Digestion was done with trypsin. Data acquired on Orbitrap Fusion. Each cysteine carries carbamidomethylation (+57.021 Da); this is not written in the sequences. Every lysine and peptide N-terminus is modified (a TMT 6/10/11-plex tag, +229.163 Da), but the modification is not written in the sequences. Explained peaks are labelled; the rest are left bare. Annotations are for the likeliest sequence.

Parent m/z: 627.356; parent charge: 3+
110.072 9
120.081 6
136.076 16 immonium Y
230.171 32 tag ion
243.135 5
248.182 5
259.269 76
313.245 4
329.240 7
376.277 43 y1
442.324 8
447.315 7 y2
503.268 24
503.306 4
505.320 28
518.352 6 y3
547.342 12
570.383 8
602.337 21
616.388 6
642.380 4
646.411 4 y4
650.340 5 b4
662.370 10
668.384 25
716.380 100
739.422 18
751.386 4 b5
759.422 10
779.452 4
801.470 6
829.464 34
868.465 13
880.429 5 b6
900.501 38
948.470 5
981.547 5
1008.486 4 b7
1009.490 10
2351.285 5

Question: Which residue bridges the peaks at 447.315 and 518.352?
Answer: Gap: 71.037 | Match: alanine (A) | Residue mass: 71.037

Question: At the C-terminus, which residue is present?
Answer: K (lysine).

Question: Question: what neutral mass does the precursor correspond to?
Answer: The neutral mass is 1879.046 Da, from (m/z − 1.00728) × 3.

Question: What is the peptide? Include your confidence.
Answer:
  YGAETEQLLQAAK, secure, 99%

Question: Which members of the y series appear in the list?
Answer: y1, y2, y3 and y4.

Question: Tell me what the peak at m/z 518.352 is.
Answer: For m/z 518.352, the assignment is y3: the last 3 residues (AAK), charge 1+.

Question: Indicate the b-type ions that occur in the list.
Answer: b4, b5, b6 and b7.